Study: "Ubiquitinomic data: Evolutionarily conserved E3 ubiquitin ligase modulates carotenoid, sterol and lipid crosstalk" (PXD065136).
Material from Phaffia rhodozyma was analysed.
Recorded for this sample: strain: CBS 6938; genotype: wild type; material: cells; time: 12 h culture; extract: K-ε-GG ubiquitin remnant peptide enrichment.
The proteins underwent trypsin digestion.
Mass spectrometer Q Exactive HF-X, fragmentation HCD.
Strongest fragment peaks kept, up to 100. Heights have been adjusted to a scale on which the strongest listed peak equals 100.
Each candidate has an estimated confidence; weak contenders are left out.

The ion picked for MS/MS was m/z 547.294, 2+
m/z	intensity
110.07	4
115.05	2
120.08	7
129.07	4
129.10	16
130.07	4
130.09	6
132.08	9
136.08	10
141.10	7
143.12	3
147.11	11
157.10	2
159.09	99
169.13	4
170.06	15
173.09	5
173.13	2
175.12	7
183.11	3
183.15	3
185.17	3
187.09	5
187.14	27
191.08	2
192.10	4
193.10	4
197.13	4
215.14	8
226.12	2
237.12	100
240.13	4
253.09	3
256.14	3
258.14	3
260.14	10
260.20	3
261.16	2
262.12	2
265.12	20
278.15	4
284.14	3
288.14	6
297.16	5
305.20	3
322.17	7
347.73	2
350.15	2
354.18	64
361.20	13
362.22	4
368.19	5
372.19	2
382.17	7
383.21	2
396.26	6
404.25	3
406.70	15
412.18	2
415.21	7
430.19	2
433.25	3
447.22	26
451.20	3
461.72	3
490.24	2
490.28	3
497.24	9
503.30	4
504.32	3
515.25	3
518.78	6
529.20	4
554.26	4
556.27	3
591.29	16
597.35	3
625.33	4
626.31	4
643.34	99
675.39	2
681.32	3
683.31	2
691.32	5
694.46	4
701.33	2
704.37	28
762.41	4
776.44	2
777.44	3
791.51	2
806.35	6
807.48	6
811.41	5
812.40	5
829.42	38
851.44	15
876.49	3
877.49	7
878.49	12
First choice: K[GG]FLTEWR
How sure: very strong, 99%
Lower-ranked matches: none in contention
Elemental formula: C51H76N14O13
Bonds covered: 6 of 6
Protein's organism: Phaffia rhodozyma
Observed mass: 1092.573 Da
What each peak is:
ion	m/z
W immonium	159.09
y5	704.37
y4	591.29
y6	851.44
y2	361.20
F immonium	120.08
y1	175.12
b3	503.30
a2	362.22
y3	490.24
Likely co-fragmented peptide: TYWPVGNEK/2 at m/z 547.27, with y1 147.11, b2 265.12, y4 447.22, b3 451.20, y6 643.34, y7 829.42